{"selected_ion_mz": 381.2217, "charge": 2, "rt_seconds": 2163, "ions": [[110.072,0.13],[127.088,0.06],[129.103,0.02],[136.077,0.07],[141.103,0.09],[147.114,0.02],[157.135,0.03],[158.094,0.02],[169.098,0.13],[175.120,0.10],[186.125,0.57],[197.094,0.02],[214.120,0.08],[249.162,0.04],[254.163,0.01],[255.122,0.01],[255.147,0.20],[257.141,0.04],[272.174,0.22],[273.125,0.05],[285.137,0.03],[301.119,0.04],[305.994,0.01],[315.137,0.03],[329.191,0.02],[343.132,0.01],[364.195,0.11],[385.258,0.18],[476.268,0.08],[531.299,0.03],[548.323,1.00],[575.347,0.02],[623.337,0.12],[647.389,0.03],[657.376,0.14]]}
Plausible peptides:
1. NVYLPR - 99%
Mods: none; Calculated mass: 760.4232 Da; Precursor error: +7.4 ppm; Measured neutral mass: 760.429 Da; Order taken from the database: none
Peak annotations: Imm-Y at 136.077, y1-NH3 at 158.094, y1 at 175.120, a2 at 186.125, b2-NH3 at 197.094, b2 at 214.120, y2-H2O at 254.163, y2-NH3 at 255.147, y2 at 272.174, y3 at 385.258, y4-NH3 at 531.299, y4 at 548.323, y5 at 647.389

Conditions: The biological source of the sample is Homo sapiens. Proteolytic enzyme: trypsin. Dissociation method: HCD.